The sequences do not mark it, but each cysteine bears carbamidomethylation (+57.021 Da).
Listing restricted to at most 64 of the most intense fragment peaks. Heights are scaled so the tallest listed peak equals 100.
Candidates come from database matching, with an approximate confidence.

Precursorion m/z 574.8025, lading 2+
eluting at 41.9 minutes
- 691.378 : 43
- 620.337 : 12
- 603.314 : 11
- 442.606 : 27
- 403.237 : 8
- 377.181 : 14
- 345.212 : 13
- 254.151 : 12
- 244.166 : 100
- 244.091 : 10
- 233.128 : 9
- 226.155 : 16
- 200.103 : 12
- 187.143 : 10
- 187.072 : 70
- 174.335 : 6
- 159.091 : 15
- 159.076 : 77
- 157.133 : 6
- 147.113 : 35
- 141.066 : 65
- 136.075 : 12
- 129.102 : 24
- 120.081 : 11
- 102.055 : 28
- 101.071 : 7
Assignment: GEGTLAQFTPK
Posterior probability: 0.99
Modified residues: none
Formula: C51H81N13O17
Monoisotopic mass: 1147.5873 Da
Protein: TonB-dependent receptor (HMPREF9195_01550, A0AA87NL83)
Protein positions: 378-388
Assignments:
y2+	244.17
a2+	159.08
b2+	187.07
y6+	691.38
y1+	147.11
imm. E	102.06
y1-H2O+	129.10
y2-H2O+	226.16
internal QFT	377.18
y3+	345.21
internal AQ	200.10
y5+	620.34
y5-NH3+	603.31
imm. F	120.08
b3+	244.09
imm. Q	101.07

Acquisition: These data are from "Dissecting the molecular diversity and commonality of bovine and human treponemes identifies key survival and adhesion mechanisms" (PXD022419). Sample details: material: cell pellet. Digestion of the proteins employed trypsin. Source instrument: Q Exactive.